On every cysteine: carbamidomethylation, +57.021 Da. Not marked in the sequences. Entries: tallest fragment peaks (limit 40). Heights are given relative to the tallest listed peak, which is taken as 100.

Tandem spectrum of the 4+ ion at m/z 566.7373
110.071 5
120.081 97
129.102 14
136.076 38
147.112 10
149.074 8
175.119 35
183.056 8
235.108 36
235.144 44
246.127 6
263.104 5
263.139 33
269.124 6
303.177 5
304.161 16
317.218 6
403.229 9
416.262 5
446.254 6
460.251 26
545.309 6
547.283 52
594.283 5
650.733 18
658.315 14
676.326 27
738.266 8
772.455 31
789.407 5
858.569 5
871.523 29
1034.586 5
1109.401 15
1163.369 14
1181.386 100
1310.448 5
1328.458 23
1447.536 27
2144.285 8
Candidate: MQDSFFNTGDFFLESGVER + a calcium ion in place of two protons (+37.947 Da) (site open) (prob. 90%)
From protein: 1-acyl-sn-glycerol-3-phosphate acyltransferase gamma (LOC118262091, A0A2H1X3D1) | Protein positions: 288-306 | Organism: Spodoptera frugiperda | Neutral mass: 2262.920 Da
Peak annotations: b10 1181.386; immonium F 120.081; y5 547.283; int. SF 235.108; y1 175.119; y6 676.326; y4 460.251; b11 1328.458; y2 304.161; y6-18 658.315; b10-18 1163.369; y3 403.229; b11-18 1310.448; y7 789.407

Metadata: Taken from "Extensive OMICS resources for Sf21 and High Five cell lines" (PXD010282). Species listed for the study: Spodoptera frugiperda and Trichoplusia ni. Conditions of this sample: strain: Sf21; material: cells; extract: tryptic peptides, high pH reversed-phase prefractionated; method: MaxQuant Andromeda peak list, HCD FTMS. Digestion enzyme: trypsin. The peak lists were processed by MaxQuant, which moves fragments of known charge to their 1+ m/z.